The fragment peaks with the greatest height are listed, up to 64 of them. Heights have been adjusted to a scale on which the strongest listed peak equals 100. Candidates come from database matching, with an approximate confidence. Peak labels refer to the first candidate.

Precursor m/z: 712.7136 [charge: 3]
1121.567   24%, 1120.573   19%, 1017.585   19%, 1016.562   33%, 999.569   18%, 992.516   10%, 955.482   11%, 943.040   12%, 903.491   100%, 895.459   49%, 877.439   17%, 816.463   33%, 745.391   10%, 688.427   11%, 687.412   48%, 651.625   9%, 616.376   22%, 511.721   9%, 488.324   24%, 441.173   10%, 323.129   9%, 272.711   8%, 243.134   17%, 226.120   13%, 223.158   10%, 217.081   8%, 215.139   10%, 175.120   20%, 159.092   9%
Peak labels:
175.120	y(1)
488.324	y(4)
616.376	y(5)
687.412	y(6)
816.463	y(7)
903.491	y(8)
1016.562	y(9)
243.134	b(2)
895.459	b(8)
992.516	b(9)
1120.573	b(10)
877.439	b(8)-H2O
215.139	a(2)
217.081	int TD
226.120	int PQ
441.173	int HSTD
1121.567	b(10) iso1
Leading candidate: LEVLHSTDPQLSEAQSILR
Chance of being right: 0.99
Modified residues: none
Chemical formula: C92H154N26O32
Theoretical neutral mass: 2135.1222 Da
Matched intensity: 77%
Neutral mass: 2135.119 Da
Order taken from the database: L1-E2, V3-D8, S16-L18

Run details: The biological source of the sample is Mus musculus. Protein digestion was performed with trypsin. MS instrument: Orbitrap Exploris 480 | fragmentation: HCD.